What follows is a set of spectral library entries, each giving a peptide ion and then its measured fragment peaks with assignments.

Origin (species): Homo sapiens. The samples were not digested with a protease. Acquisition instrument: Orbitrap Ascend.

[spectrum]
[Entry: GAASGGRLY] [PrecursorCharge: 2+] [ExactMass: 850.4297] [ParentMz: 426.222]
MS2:
(110.071,13)
(115.087,9)
(120.081,23)
(124.039,24)
(129.066,15) [b2+]
(129.103,32)
(136.076,25) [Imm-Y]
(141.066,64)
(155.081,11)
(159.076,54)
(159.092,14)
(166.087,18)
(183.113,22)
(188.071,21)
(192.980,28)
(195.113,10)
(210.991,30)
(212.970,15)
(229.001,79)
(253.017,13)
(253.119,33)
(271.028,87)
(289.039,15)
(299.141,13)
(324.202,16)
(332.094,10)
(337.617,10)
(347.168,23)
(349.075,38)
(353.233,9)
(356.653,10)
(370.651,10)
(373.136,26)
(384.272,16)
(406.188,32)
(408.199,10)
(414.169,19)
(420.186,24)
(430.188,10)
(439.194,18)
(463.701,27)
(495.305,16)
(508.289,16) [y4+]
(537.235,22)
(537.763,48)
(546.241,51)
(546.759,24)
(565.310,81) [y5+]
(597.280,9)
(625.269,11)
(652.276,15)
(652.340,100) [y6+]
(702.297,8)
(723.382,35) [y7+]
(740.298,19)
(744.343,26)
(762.352,65)
(833.430,22)
(839.368,21)
(859.372,11)
(877.379,18)
(944.400,29)
(974.403,38)
(992.406,89)
Match confidence: near certain

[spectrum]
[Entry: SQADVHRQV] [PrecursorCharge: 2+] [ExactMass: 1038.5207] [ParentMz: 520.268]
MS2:
(110.071,2) [Imm-H]
(129.103,1)
(149.045,39)
(150.045,5)
(167.056,1)
(178.376,1)
(178.386,1)
(181.061,4)
(185.318,1)
(199.071,2) [b2-NH3+]
(206.955,1)
(216.098,12) [b2+]
(221.085,13)
(223.064,3)
(281.051,71)
(283.031,1)
(287.134,3) [b3+]
(291.625,1)
(299.062,26)
(303.181,2)
(319.689,2) [y5++]
(326.966,2)
(341.018,9)
(344.977,8)
(359.028,4)
(402.163,4) [b4+]
(402.246,6) [y3+]
(413.224,2)
(415.036,12)
(416.038,48)
(461.728,4) [b8++]
(468.239,1) [y8-NH3++]
(470.734,4)
(497.266,2)
(502.750,5)
(504.108,3)
(539.306,13) [y4+]
(563.096,100)
(599.117,36)
(638.373,8) [y5+]
(654.925,7)
(663.292,2)
(683.028,17)
(690.946,16)
(719.050,6)
(753.404,14) [y6+]
(783.723,2)
(796.336,2)
(824.441,45) [y7+]
(934.468,5)
(950.621,2)
(986.480,13)
(1021.515,7)
(1039.527,82) [p+]
Match confidence: near certain

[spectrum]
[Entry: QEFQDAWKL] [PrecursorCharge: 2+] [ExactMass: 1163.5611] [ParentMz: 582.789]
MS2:
(120.081,22) [Imm-F]
(129.102,20)
(133.086,6)
(135.034,4)
(136.076,17)
(159.092,8) [Imm-W]
(165.055,7)
(182.081,12)
(183.113,2)
(185.165,3)
(188.071,9)
(195.077,3)
(205.098,4)
(212.103,6)
(213.087,3)
(231.098,3)
(233.165,4)
(239.148,3)
(240.098,5) [b2-H2O+]
(241.082,4) [b2-NH3+]
(258.108,3) [b2+]
(259.093,2)
(260.197,11) [y2+]
(276.135,4)
(281.150,3)
(292.130,7)
(298.155,3)
(315.130,3) [int. QDA]
(315.183,3)
(391.163,3) [int. FQD]
(446.277,3) [y3+]
(457.229,3)
(517.241,3) [b8++]
(517.317,4) [y4+]
(565.273,3)
(573.273,4)
(630.253,5) [b5-H2O+]
(631.239,3) [b5-NH3+]
(632.341,6) [y5+]
(639.311,3)
(701.289,7) [b6-H2O+]
(702.280,4) [b6-NH3+]
(743.376,4) [y6-NH3+]
(752.391,5)
(754.423,2)
(760.396,3) [y6+]
(810.434,3)
(819.426,4)
(865.482,5)
(873.418,5)
(883.489,6)
(887.370,11) [b7-H2O+]
(887.495,2)
(905.548,5)
(907.469,9) [y7+]
(918.486,3)
(924.455,10)
(942.438,4)
(952.470,3)
(964.549,4)
(977.468,12)
(983.467,3)
(1146.558,31)
(1163.547,100)
Match confidence: near certain